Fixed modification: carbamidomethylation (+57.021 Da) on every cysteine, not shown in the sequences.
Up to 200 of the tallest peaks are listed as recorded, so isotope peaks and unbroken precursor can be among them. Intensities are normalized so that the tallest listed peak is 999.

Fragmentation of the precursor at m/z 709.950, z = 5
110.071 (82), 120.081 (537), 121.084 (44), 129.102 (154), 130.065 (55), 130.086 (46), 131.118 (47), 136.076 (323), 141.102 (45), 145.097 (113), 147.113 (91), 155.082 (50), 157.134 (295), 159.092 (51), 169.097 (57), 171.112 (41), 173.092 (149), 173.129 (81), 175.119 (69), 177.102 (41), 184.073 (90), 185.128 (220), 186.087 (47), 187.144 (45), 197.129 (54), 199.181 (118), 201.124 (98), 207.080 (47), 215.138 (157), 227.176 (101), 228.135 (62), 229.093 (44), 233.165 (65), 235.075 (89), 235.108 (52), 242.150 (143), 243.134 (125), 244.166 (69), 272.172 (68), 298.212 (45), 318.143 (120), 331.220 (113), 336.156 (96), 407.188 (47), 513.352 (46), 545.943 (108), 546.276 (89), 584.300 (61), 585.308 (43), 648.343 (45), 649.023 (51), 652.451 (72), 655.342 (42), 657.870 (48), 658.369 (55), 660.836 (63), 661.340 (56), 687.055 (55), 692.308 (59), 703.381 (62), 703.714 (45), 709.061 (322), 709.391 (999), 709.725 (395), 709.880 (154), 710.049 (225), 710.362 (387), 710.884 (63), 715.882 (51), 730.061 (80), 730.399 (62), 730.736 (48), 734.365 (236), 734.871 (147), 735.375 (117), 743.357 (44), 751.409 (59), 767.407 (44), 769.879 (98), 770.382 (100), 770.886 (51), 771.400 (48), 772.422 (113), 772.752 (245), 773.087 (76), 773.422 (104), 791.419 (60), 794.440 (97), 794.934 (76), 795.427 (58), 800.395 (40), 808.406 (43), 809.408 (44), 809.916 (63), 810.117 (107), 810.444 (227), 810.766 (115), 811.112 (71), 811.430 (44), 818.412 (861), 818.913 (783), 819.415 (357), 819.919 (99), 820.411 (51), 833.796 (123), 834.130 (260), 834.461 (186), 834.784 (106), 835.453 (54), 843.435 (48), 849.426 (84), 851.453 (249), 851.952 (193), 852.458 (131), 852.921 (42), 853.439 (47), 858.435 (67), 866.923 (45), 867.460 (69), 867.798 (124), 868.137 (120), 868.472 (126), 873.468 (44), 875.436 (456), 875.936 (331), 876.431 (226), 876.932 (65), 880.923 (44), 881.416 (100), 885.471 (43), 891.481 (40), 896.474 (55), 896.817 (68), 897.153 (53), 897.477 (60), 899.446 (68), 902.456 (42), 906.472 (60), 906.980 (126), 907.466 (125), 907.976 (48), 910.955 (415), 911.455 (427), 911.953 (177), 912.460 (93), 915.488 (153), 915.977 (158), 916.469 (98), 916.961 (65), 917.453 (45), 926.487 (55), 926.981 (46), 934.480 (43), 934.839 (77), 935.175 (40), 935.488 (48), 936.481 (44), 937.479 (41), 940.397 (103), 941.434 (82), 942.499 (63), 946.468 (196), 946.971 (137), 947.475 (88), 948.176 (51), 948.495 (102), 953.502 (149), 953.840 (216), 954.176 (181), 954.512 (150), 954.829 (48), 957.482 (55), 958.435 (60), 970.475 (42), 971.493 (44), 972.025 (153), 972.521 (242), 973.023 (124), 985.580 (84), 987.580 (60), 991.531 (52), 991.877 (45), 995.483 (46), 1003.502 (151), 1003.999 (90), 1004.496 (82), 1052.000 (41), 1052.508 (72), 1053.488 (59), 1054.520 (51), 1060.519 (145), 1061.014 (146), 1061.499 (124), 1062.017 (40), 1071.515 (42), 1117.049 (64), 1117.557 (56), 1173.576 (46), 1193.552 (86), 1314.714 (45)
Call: ATYATSDFTLLELNNAANPAFNLFWAGWDRR
Certainty: strong, 90%
PTMs: none
Elemental formula: C163H233N43O47
Backbone bonds with an ion: 16 of 30
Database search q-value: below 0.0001
Species: Achromobacter lyticus
Neutral mass: 3544.714 Da
Order not shown by the fragments: A1-T2, T5-L10, L11-E12, N15-A16, N22-F24, W25-D29
Ions assigned:
* 818.412 = y13(2+)
* 818.913 = y13(2+) isotope
* 120.081 = imm F
* 875.436 = y14(2+)
* 911.455 = y15(2+) isotope
* 910.955 = y15(2+)
* 819.415 = y13(2+) 2nd isotope
* 875.936 = y14(2+) isotope
* 136.076 = imm Y
* 734.365 = y11(2+)
* 876.431 = y14(2+) 2nd isotope
* 946.468 = y7
* 911.953 = y15(2+) 2nd isotope
* 1003.502 = y17(2+)
* 173.092 = b2
* 734.871 = y11(2+) isotope
* 1061.014 = y18(2+) isotope
* 1060.519 = y18(2+)
* 318.143 = b3-H2O
* 735.375 = y11(2+) 2nd isotope
* 145.097 = a2
* 331.220 = y2
* 545.943 = y13(3+)
* 940.397 = b9-H2O
* 770.382 = y12(2+) isotope
* 819.919 = y13(2+) 3rd isotope
* 769.879 = y12(2+)
* 336.156 = b3
* 912.460 = y15(2+) 3rd isotope
* 1003.999 = y17(2+) isotope
* 546.276 = y13(3+) isotope
* 947.475 = y7 isotope
* 1004.496 = y17(2+) 2nd isotope
* 1052.508 = y18-NH3(2+) isotope
* 175.119 = y1
* 876.932 = y14(2+) 3rd isotope
* 1117.049 = y19(2+)
* 809.916 = y13-H2O(2+) isotope
* 660.836 = y10(2+)
* 1053.488 = b10-H2O
* 661.340 = y10(2+) isotope
* 1117.557 = y19(2+) isotope
* 770.886 = y12(2+) 2nd isotope
* 159.092 = imm W
* 155.082 = b2-H2O
* 407.188 = b4
* 866.923 = y14-NH3(2+)
* 121.084 = imm F isotope
* 809.408 = y13-H2O(2+)
* 743.357 = y6-NH3
* 1071.515 = b10
* 1052.000 = y18-NH3(2+)

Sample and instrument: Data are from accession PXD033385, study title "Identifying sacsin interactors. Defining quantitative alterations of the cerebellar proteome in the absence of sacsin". The study covers Homo sapiens and Mus musculus. Sample details: strain: C57BL/6; material: cerebellum; genotype: Sacs knockout; extract: whole tissue lysate (8 M urea); method: Orbitrap Exploris 480. Digested with trypsin. Ion dissociation was performed by HCD.